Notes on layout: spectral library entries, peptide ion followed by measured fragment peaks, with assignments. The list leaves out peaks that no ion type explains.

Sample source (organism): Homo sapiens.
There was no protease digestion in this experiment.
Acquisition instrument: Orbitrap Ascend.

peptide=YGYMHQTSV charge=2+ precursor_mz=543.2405
110.071 : 6 "immonium H"
118.086 : 5 "y1"
136.076 : 100 "immonium Y"
187.108 : 9 "y2-H2O"
193.097 : 7 "a2"
205.118 : 24 "y2"
221.092 : 12 "b2"
384.156 : 5 "b3"
475.697 : 5 "b8-H2O²⁺"
560.232 : 5 "int(YMHQ)"
571.285 : 11 "y5"
652.257 : 7 "b5"
702.327 : 8 "y6"
780.315 : 14 "b6"
863.354 : 16 "b7-H2O"
865.391 : 15 "y7"
881.359 : 15 "b7"
904.397 : 5 "y8-H2O"
905.390 : 8 "y8-NH3"
922.409 : 33 "y8"
950.385 : 10 "b8-H2O"
951.374 : 6 "b8-NH3"
968.390 : 16 "b8"
How sure: near certain, 99%

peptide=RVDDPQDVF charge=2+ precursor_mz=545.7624
120.081 : 23 "immonium F"
148.076 : 5 "y1-H2O"
166.086 : 21 "y1"
341.146 : 6 "int(DPQ)"
356.175 : 6 "b6²⁺"
371.203 : 4 "b3"
405.178 : 5 "b7-NH3²⁺"
413.688 : 11 "b7²⁺"
486.231 : 59 "b4"
583.288 : 4 "b5"
711.343 : 16 "b6"
826.370 : 100 "b7"
925.431 : 17 "b8"
How sure: near certain, 99%

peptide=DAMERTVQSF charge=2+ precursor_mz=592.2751
120.081 : 38 "immonium F"
159.077 : 16 "a2"
166.086 : 40 "y1"
187.072 : 6 "b2"
253.118 : 36 "y2"
363.168 : 11 "y3-H2O"
704.305 : 10 "b6"
737.395 : 7 "y6"
775.380 : 13 "a7"
803.375 : 52 "b7"
849.416 : 9 "y7-NH3"
866.439 : 20 "y7"
903.438 : 16 "a8"
931.431 : 100 "b8"
1018.464 : 14 "b9"
How sure: near certain, 99%

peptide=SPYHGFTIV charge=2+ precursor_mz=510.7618
118.087 : 11 "y1"
120.081 : 19 "immonium F"
136.076 : 13 "immonium Y"
157.097 : 6 "a2"
185.092 : 5 "b2"
187.145 : 6 "int(TI-CO)"
213.160 : 7 "y2-H2O"
215.139 : 13 "int(TI)"
231.171 : 9 "y2"
249.124 : 4 "int(FT)"
419.227 : 4 "int(GFTI)"
457.220 : 5 "a4"
485.215 : 5 "b4"
542.234 : 6 "b5"
689.306 : 10 "b6"
772.341 : 100 "b7-H2O"
790.352 : 75 "b7"
875.445 : 6 "a8"
885.427 : 35 "b8-H2O"
903.440 : 22 "b8"
How sure: near certain, 99%